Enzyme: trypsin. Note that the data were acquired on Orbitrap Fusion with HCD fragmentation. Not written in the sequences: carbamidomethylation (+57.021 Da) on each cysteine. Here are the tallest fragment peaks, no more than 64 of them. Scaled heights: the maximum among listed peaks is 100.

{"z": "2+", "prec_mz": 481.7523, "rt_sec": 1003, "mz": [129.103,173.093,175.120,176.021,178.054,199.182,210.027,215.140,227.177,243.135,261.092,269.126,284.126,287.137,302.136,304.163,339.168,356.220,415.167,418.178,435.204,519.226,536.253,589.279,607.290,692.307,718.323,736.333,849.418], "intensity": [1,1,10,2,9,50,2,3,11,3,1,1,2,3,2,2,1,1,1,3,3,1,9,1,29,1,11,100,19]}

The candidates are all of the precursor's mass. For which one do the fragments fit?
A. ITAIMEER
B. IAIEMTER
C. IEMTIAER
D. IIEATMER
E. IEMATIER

D
Matched b and y ions per candidate: 5 for A, 4 for B, 4 for C, 9 for D and 4 for E.

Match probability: 0.99
Annotated peaks: AT internal (173.093) | y1 (175.120) | a2 (199.182) | IE-CO internal (215.140) | b2 (227.177) | IE internal (243.135) | ME internal (261.092) | EAT-H2O internal (284.126) | y2-NH3 (287.137) | EAT internal (302.136) | y2 (304.163) | b3 (356.220) | y3-NH3 (418.178) | y3 (435.204) | y4-NH3 (519.226) | y4 (536.253) | y5-H2O (589.279) | y5 (607.290) | y6-H2O (718.323) | y6 (736.333) | y7 (849.418)